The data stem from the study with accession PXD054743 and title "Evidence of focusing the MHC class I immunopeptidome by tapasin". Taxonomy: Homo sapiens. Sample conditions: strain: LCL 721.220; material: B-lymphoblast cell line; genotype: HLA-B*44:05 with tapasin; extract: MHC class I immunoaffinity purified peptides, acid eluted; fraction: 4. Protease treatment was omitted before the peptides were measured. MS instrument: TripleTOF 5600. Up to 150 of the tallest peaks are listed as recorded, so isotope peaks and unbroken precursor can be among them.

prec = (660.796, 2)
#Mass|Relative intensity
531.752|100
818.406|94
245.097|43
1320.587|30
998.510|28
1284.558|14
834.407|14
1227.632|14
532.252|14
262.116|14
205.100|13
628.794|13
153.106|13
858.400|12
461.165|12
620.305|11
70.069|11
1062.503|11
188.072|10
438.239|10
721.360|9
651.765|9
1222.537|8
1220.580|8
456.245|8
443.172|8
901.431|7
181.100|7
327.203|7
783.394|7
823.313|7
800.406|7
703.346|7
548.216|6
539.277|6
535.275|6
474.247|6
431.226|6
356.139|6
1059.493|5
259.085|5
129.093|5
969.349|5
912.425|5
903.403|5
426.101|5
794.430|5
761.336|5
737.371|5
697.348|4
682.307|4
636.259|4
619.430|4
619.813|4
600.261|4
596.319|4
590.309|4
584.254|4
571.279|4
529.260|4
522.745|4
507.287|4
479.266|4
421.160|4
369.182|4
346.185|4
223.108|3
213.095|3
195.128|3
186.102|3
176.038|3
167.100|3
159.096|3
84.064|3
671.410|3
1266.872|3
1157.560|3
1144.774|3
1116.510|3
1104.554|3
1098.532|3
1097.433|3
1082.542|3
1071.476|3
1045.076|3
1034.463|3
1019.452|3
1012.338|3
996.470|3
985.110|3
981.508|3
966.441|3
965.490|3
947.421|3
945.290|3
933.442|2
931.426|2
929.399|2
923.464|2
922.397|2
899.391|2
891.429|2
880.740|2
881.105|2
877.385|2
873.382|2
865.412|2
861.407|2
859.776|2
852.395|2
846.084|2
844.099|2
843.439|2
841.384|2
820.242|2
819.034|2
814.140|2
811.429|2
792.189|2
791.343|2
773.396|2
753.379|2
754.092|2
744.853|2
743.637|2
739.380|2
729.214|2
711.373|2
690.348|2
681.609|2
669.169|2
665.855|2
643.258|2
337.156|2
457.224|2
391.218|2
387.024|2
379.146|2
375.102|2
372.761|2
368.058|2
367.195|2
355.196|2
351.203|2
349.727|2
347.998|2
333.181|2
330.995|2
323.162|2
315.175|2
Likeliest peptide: EEPM[Oxidation]PTKETGW (near certain)
Modifications: oxidation on M4; Calculated monoisotopic mass: 1319.5704 Da; Bond coverage: 7 of 10; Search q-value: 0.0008; Species: Homo sapiens; Observed mass: 1319.577 Da; Order taken from the database: K7-T9
Labelled peaks:
  205.100 y(1)
  262.116 y(2)
  620.305 y(5)
  721.360 y(6)
  818.406 y(7)
  1062.503 y(9)
  531.752 y(9)++
  356.139 b(3)
  1116.510 b(10)
  703.346 y(6)-H2O
  800.406 y(7)-H2O
  947.421 y(8)-H2O
  522.745 y(9)-H2O++
  628.794 p-CH4SO++
  1320.587 p
  327.203 internal PTK
  456.245 internal PTKE
  532.252 y(9)++ iso1